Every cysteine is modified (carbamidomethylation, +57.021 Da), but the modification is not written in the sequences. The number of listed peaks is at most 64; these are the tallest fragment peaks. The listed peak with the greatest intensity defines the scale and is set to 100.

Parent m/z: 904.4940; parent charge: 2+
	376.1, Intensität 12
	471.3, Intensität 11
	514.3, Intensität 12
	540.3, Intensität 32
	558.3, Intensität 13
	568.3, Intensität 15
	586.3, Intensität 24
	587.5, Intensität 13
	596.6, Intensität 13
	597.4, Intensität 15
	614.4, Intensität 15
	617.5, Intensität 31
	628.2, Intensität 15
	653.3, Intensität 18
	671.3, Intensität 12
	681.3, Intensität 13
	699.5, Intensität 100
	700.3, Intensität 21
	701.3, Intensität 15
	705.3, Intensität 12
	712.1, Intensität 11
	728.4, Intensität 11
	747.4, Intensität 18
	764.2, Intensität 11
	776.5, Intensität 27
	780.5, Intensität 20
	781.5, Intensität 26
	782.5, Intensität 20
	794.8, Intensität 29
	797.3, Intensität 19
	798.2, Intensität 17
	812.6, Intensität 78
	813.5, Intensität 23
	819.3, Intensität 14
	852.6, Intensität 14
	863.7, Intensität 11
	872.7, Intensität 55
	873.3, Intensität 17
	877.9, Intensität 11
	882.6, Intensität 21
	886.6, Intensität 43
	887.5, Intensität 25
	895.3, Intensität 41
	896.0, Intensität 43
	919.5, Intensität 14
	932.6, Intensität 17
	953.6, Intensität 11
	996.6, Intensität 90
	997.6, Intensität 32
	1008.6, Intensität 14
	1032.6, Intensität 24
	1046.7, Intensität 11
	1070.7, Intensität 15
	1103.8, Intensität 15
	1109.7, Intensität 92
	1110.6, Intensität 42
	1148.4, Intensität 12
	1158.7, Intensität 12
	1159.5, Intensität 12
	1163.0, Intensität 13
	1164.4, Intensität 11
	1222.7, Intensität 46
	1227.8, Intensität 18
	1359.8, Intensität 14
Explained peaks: 699.5: b6 | 1109.7: y10 | 996.6: y9 | 812.6: b7 | 1222.7: y11 | 1110.6: y10 M+1 | 895.3: parent-H2O++ | 997.6: y9 M+1 | 540.3: y5-H2O | 776.5: y7 | 586.3: b5 | 1032.6: b9 | 813.5: b7 M+1 | 700.3: b6 M+1 | 568.3: b5-H2O | 1103.8: b10 | 1359.8: y12 | 558.3: y5 or a5 | 705.3: y6
Best candidate: ISFTHILGYAM(ox)VQALK, 0.90
Molecular formula: C84H134N20O22S
Error: +1.8 ppm
Share of listed intensity explained: 48%
Backbone bonds with an ion: 6 of 15
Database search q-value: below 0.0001
From protein: Alpha-ketoglutarate decarboxylase (kgd, U1F1W3)
Protein positions: 193-208
Species: Cutibacterium granulosum
Measured neutral mass: 1806.973 Da

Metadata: The sample originates from Cutibacterium granulosum DSM 20700. The digesting enzyme was trypsin. Peptides were fragmented with CID and the spectra were recorded on Orbitrap Fusion Lumos. Fragment tolerance: 0.5 m/z.